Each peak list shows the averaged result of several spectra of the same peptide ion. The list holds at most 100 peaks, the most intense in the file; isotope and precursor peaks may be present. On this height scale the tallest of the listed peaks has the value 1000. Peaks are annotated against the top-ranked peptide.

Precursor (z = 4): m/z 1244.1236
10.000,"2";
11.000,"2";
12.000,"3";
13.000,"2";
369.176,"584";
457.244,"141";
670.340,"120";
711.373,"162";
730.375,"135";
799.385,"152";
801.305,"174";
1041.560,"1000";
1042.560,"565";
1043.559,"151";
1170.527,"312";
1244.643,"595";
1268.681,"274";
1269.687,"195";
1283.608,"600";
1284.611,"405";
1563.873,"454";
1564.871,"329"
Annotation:
457.24	y3
730.38	y6
1041.56	y9
1268.68	y11
1563.87	y14
670.34	b6
799.39	b7
1170.53	b10
1283.61	b11
369.18	PAAE internal
1042.56	y9 isotope
1043.56	y9 2nd isotope
1269.69	y11 isotope
1284.61	b11 isotope
1564.87	y14 isotope
Peptide matches:
1) ELVEQAEQQDIPAAELLDPLLMPMDSPASDYPVVNLPLTSSVYFK (60%)

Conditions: Sample species: Escherichia coli. The peptide ions were fragmented by HCD.